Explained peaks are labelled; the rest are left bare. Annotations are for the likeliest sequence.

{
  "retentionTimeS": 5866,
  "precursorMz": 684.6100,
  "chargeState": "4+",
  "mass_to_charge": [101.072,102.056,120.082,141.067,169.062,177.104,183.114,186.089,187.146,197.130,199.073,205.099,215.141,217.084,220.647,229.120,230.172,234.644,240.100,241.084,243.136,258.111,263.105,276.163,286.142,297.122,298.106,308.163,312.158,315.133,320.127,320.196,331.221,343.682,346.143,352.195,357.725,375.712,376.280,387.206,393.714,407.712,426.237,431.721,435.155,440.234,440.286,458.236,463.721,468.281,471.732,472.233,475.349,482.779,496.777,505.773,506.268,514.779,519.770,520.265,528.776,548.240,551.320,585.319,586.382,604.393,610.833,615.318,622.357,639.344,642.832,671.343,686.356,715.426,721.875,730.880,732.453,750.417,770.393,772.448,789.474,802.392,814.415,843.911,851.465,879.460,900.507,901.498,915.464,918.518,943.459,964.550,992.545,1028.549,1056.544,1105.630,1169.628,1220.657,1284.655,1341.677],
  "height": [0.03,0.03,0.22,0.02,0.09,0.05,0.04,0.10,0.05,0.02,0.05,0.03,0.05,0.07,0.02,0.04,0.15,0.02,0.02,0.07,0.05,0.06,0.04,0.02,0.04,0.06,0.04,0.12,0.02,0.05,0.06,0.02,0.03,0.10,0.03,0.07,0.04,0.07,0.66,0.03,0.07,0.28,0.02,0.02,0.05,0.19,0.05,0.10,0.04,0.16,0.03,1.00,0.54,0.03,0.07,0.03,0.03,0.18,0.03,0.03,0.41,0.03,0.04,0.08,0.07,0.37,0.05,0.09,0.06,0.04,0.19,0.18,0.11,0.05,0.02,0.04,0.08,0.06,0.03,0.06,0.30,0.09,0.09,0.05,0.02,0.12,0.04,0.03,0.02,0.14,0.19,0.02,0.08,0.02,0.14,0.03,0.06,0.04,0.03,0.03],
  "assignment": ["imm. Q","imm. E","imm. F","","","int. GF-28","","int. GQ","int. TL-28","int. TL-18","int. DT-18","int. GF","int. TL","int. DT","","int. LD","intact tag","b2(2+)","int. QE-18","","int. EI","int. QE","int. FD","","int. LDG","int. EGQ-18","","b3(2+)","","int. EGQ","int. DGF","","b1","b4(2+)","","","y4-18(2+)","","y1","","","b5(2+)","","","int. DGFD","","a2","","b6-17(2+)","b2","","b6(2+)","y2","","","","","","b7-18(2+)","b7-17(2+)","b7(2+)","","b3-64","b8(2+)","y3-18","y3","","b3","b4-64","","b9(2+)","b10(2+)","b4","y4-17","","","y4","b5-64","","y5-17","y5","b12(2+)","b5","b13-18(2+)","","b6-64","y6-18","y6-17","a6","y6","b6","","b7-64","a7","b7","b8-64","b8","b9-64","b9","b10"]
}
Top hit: (tmt)-THM(ox)AQEILDGFDTLEGQEVK(tmt)
Confidence: 0.99
Modifications: a TMT 6/10/11-plex tag on the N-terminus, oxidation on M3 and a TMT 6/10/11-plex tag on K20; Molecular formula: C113[13C]8H193N27[15N]2O40S; Calculated mass: 2734.3889 Da; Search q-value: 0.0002; From protein: Lysine--tRNA ligase (lysS, B8FZE8); Protein positions: 33-52; Organism: Desulfitobacterium hafniense; Observed mass: 2734.411 Da; Order taken from the database: F11-D12, T13-L14

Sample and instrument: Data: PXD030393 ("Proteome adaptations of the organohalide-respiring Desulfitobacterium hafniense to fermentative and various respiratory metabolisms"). The sample is from Desulfitobacterium hafniense DCB-2. Experimental condition: strain: DCB-2; material: cells; extract: OFF-Gel peptide fraction; fraction: 01. Enzyme used for proteolysis: trypsin. The mass spectrometer used was Orbitrap Fusion Lumos, with HCD as the fragmentation method.